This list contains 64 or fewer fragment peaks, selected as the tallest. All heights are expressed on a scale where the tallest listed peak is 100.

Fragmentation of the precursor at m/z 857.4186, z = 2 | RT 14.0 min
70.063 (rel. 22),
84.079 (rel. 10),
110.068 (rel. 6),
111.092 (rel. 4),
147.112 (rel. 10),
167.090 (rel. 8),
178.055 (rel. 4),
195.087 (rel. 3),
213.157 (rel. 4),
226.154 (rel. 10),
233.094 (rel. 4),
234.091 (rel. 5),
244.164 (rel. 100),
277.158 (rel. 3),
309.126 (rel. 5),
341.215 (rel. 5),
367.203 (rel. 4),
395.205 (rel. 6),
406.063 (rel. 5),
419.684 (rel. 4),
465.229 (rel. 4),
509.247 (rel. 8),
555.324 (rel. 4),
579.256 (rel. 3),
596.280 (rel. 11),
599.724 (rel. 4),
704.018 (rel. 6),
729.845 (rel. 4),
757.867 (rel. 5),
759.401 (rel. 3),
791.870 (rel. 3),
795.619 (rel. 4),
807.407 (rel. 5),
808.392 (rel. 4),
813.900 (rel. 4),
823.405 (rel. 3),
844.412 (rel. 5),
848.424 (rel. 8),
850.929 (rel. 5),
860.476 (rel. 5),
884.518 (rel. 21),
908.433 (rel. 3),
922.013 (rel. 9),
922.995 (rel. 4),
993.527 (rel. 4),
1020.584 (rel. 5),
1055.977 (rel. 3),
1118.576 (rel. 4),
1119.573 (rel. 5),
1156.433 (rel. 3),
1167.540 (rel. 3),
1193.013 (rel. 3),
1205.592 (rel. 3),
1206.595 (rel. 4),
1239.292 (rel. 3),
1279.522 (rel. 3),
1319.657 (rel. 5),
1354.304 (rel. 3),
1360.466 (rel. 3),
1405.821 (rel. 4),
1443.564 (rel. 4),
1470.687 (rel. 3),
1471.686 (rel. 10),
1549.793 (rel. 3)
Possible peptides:
1. VTGHNSPLFSLSDDPK, 0.90
Modifications: none; Elemental formula: C75H116N20O26; Error: -8.3 ppm; Matched intensity: 51%; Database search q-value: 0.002; Precursor neutral mass: 1712.823 Da
Ion assignments:
70.063 (rel. 22) <P immonium>,
84.079 (rel. 10) <K-NH3 immonium>,
110.068 (rel. 6) <H immonium>,
111.092 (rel. 4) <unknown>,
147.112 (rel. 10) <y1>,
167.090 (rel. 8) <unknown>,
178.055 (rel. 4) <unknown>,
195.087 (rel. 3) <int. GH>,
213.157 (rel. 4) <unknown>,
226.154 (rel. 10) <y2-H2O>,
233.094 (rel. 4) <unknown>,
234.091 (rel. 5) <unknown>,
244.164 (rel. 100) <y2>,
277.158 (rel. 3) <unknown>,
309.126 (rel. 5) <unknown>,
341.215 (rel. 5) <unknown>,
367.203 (rel. 4) <unknown>,
395.205 (rel. 6) <b4>,
406.063 (rel. 5) <unknown>,
419.684 (rel. 4) <unknown>,
465.229 (rel. 4) <unknown>,
509.247 (rel. 8) <b5>,
555.324 (rel. 4) <unknown>,
579.256 (rel. 3) <b6-NH3>,
596.280 (rel. 11) <b6>,
599.724 (rel. 4) <unknown>,
704.018 (rel. 6) <unknown>,
729.845 (rel. 4) <unknown>,
757.867 (rel. 5) <unknown>,
759.401 (rel. 3) <unknown>,
791.870 (rel. 3) <unknown>,
795.619 (rel. 4) <unknown>,
807.407 (rel. 5) <unknown>,
808.392 (rel. 4) <unknown>,
813.900 (rel. 4) <unknown>,
823.405 (rel. 3) <unknown>,
844.412 (rel. 5) <unknown>,
848.424 (rel. 8) <p-H2O++>,
850.929 (rel. 5) <unknown>,
860.476 (rel. 5) <unknown>,
884.518 (rel. 21) <unknown>,
908.433 (rel. 3) <y8>,
922.013 (rel. 9) <unknown>,
922.995 (rel. 4) <unknown>,
993.527 (rel. 4) <unknown>,
1020.584 (rel. 5) <unknown>,
1055.977 (rel. 3) <unknown>,
1118.576 (rel. 4) <y10>,
1119.573 (rel. 5) <y10 iso1>,
1156.433 (rel. 3) <unknown>,
1167.540 (rel. 3) <unknown>,
1193.013 (rel. 3) <unknown>,
1205.592 (rel. 3) <y11>,
1206.595 (rel. 4) <y11 iso1>,
1239.292 (rel. 3) <unknown>,
1279.522 (rel. 3) <unknown>,
1319.657 (rel. 5) <y12>,
1354.304 (rel. 3) <unknown>,
1360.466 (rel. 3) <unknown>,
1405.821 (rel. 4) <unknown>,
1443.564 (rel. 4) <unknown>,
1470.687 (rel. 3) <b14>,
1471.686 (rel. 10) <unknown>,
1549.793 (rel. 3) <unknown>

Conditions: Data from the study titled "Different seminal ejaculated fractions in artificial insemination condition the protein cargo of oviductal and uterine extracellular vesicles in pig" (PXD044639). Sampled organism(s): Sus scrofa domesticus. Recorded for this sample: strain: Large White x Landrace crossbred sows; time: day 6 after onset of estrus or insemination; method: Agilent 6550 Q-TOF, reversed-phase C18, positive ESI, auto MS/MS. The proteins had been digested by trypsin. Ion dissociation was performed by CID.